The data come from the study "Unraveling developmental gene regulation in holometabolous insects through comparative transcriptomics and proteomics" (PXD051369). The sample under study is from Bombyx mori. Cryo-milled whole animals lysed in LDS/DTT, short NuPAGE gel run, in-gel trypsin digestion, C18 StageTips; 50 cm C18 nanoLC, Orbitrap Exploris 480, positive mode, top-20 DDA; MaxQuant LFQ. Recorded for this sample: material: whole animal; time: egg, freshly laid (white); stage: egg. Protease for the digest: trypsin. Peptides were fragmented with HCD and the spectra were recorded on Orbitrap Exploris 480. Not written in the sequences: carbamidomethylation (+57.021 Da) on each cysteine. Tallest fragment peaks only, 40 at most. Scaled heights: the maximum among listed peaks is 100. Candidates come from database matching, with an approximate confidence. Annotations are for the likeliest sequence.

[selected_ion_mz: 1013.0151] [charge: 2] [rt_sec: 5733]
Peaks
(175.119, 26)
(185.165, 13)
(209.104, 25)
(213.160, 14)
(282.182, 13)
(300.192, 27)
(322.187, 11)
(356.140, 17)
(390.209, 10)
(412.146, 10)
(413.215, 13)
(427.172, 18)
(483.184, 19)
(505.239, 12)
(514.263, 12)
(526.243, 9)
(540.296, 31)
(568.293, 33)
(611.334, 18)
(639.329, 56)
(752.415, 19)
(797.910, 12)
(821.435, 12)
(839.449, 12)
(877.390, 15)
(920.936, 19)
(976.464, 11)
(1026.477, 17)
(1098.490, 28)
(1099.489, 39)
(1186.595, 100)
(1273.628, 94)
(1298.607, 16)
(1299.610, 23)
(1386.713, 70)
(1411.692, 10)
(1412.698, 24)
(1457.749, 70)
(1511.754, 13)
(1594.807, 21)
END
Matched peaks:
ion	m/z
y1	175.119
a2	185.165
internal HA	209.104
b2	213.160
b3-H2O	282.182
b3	300.192
internal HAL	322.187
internal SMH	356.140
a5	540.296
b5	568.293
a6	611.334
b6	639.329
b7	752.415
y13²⁺	797.910
b8-H2O	821.435
b8	839.449
y6	877.390
y7	976.464
y9	1186.595
y10	1273.628
y11	1386.713
y12	1457.749
y13	1594.807
Assignment: IVSMHALSPIVYM(diox)NYVR (prob. 85%)
Formula: C91H145N23O25S2
Error: -3.3 ppm
Matched intensity: 71%
Bond coverage: 10 of 16
From protein: Egg-specific protein (693022, Q17219)
Order taken from the database: I1-V2, P9-I10, Y12-V16